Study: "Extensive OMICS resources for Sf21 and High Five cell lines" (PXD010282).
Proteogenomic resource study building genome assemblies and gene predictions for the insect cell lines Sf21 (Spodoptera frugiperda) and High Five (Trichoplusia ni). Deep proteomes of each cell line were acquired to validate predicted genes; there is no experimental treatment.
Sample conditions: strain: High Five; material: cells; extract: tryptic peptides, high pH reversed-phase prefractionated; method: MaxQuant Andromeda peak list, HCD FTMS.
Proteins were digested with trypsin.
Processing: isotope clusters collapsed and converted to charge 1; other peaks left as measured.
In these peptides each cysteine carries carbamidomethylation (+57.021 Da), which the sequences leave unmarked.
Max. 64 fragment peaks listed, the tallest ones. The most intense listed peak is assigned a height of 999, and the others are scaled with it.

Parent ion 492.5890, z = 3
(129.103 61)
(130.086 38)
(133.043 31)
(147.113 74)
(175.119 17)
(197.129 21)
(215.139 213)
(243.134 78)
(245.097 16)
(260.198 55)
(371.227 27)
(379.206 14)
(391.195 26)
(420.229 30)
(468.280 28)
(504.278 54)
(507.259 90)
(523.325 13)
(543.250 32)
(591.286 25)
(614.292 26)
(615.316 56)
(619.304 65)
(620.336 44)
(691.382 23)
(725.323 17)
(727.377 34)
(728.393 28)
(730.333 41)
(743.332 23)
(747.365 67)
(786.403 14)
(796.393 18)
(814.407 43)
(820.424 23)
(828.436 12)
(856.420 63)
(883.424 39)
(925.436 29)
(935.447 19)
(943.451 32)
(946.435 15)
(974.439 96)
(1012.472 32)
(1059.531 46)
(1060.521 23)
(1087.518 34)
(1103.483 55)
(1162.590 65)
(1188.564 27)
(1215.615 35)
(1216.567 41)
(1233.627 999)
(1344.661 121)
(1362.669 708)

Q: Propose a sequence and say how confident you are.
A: LEAARDEALSCLK (very high)

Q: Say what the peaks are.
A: y1 147.113 | y2 260.198 | y3 420.229 | y4 507.259 | y6 691.382 | y7 820.424 | y8 935.447 | y10 1162.590 | y11 1233.627 | y12 1362.669 | b2 243.134 | b8 856.420 | b11 1216.567 | y1-H2O 129.103 | y1-NH3 130.086 | y11-H2O 1215.615 | y12-H2O 1344.661 | a2 215.139 | a11 1188.564 | immonium C(cam) 133.043

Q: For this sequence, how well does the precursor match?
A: Calculated m/z: 492.5889; error: +0.1 ppm.

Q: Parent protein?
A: Uncharacterized protein C05D11.1-like (LOC113501061, A0A7E5WAX2, Trichoplusia ni), residues 353 to 365.

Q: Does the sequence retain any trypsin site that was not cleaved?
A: missed=1; after R5.